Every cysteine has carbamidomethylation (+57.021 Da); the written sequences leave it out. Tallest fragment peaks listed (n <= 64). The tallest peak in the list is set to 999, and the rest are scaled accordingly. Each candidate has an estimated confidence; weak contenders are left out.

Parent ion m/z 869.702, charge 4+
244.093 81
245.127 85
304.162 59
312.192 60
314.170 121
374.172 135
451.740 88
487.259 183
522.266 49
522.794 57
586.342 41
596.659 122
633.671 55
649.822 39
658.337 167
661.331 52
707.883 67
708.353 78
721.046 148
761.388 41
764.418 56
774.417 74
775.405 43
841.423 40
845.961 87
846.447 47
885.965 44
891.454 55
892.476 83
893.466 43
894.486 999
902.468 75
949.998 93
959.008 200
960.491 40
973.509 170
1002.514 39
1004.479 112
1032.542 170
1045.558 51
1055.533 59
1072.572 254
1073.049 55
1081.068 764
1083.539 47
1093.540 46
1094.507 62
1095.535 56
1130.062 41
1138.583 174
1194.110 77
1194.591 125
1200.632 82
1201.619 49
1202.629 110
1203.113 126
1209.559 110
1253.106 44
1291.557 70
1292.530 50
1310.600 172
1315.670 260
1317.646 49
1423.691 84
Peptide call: TPLPDHIQAVQDPFEPYLQDIIKEVREER 99%
Calculated mass: 3474.7783 Da | Intensity explained: 69% | Bond coverage: 16 of 28 | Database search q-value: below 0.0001 | Protein match: Ubiquinol cytochrome c reductase subunit QCR7 (QCR, D8LK78) | Order taken from the database: T1-L3, P4-H6, Y17-L18, I21-E27, E28-R29
Fragment ions:
- y2, 304.162
- y9 2+, 586.342
- y11 2+, 707.883
- y13 2+, 845.961
- y14 2+, 894.486
- y14 3+, 596.659
- y15 2+, 959.008
- y16 2+, 1032.542
- y17 2+, 1081.068
- y17 3+, 721.046
- y18 2+, 1138.583
- y26 3+, 1055.533
- b3, 312.192
- b6, 661.331
- b7, 774.417
- b8, 902.468
- b8 2+, 451.740
- b9, 973.509
- b9 2+, 487.259
- b10, 1072.572
- b11, 1200.632
- b12, 1315.670
- b12 2+, 658.337
- b19 2+, 1095.535
- y14-NH3 2+, 885.965
- y15-H2O 2+, 949.998
- y18-NH3 2+, 1130.062
- y19-NH3 2+, 1194.110
- b12-NH3 2+, 649.822
- int QD, 244.093
- int PF, 245.127
- int PFE, 374.172
Probably mixed in: EALLTDSDALWAEFR, 2+, precursor 868.93. Ions: b3 314.170, y4 522.266, y10 1209.559, y11 1310.600, y12 1423.691

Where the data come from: Material from Ectocarpus siliculosus was analysed. Experimental condition: strain: Ec32; material: histones from isolated nuclei; extract: acid-extracted histones, SDS-PAGE gel band, protease digest. The sample was digested using trypsin. Which instrument and fragmentation? Q Exactive HF-X and HCD.